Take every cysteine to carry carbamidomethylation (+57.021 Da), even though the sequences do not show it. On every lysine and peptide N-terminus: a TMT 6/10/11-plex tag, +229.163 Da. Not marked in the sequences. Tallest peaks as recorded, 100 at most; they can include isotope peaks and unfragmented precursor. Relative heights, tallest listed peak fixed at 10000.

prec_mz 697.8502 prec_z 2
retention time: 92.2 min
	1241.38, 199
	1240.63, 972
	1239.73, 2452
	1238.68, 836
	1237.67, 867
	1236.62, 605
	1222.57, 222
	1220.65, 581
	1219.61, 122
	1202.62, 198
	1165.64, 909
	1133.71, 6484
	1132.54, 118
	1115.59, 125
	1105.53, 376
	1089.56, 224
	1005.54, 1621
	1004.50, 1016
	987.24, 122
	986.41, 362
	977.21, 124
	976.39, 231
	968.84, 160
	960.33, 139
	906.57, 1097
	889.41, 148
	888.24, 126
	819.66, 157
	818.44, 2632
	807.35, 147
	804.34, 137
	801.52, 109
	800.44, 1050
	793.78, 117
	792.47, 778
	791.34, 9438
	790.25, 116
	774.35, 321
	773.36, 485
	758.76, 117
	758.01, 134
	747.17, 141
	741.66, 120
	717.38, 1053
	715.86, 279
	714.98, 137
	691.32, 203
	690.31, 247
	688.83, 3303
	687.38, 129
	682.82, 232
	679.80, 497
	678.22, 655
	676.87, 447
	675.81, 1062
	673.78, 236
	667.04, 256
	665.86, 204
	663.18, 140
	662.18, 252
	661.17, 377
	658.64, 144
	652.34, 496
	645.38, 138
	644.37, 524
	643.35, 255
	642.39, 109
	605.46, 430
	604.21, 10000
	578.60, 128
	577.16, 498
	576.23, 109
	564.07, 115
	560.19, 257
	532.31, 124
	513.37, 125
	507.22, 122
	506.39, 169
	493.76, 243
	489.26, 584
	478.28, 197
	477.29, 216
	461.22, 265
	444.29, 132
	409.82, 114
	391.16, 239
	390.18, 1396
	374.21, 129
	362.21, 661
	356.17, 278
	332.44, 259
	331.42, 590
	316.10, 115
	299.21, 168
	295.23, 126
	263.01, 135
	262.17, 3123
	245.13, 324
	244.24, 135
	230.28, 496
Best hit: CVDLTWESR
Match confidence: 99%
Formula: C57[13C]4H96N15[15N]O19S
Precursor mass error: -0.3 ppm
Cleavages seen: 8 of 8
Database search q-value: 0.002
Protein: Glyceraldehyde-3-phosphate dehydrogenase (GAPDH3, A0SNX1)
Location: 256-264
Species: Paratrimastix pyriformis
Stretches of unproven order: none
Ion assignments:
- b3+, 604.21
- y6+, 791.34
- b7+, 1133.71
- parent-H2O++, 688.83
- y2+, 262.17
- b5+, 818.44
- y8+, 1005.54
- b1+, 390.18
- y7+, 906.57
- b4+, 717.38
- b5-H2O+, 800.44
- b6+, 1004.50
- y6+ M+1, 792.47
- a1+, 362.21
- y5+, 678.22
- b2+, 489.26
- b8+, 1220.65
- y6-H2O+, 773.36
- a7+, 1105.53
- b6-H2O+, 986.41
- y2-NH3+, 245.13
- a2+, 461.22
- y4-NH3+, 560.19
- y3+, 391.16
- b6-H2O+ M+1, 987.24
- b5-H2O+ M+1, 801.52

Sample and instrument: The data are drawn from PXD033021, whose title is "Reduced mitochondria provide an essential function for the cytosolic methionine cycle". Material from Paratrimastix pyriformis was analysed. Recorded for this sample: material: cells; tmt channels: differential centrifugation subcellular fractions (LOPIT). Protease used: trypsin. The instrument was Orbitrap Fusion, and the fragmentation method was CID. Fragment tolerance: 0.5 m/z.